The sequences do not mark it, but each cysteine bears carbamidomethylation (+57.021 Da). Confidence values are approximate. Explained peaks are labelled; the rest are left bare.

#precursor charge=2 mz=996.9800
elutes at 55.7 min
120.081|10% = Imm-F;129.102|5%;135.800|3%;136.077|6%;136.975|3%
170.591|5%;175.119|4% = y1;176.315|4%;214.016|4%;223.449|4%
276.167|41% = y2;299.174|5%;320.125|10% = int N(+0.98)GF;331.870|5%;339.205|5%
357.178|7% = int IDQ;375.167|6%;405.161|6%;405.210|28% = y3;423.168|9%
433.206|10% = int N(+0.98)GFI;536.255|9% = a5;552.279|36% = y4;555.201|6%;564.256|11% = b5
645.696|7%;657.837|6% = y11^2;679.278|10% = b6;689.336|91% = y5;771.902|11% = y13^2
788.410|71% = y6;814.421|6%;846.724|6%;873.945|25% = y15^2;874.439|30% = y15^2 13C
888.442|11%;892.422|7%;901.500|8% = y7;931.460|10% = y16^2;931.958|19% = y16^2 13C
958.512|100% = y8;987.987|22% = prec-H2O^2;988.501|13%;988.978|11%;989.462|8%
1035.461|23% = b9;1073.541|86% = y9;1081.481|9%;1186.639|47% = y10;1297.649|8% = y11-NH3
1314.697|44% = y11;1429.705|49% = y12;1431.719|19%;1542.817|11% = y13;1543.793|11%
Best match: MN(+0.98)GFIDQIDGIVHFETR - 99%
Mods: deamidation on N2
Formula: C88H133N23O28S
Theoretical neutral mass: 1991.9411 Da
Mass error: +2.2 ppm
Protein's organism: Homo sapiens

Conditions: Origin (species): Homo sapiens. enzyme=trypsin. Ion dissociation was performed by HCD.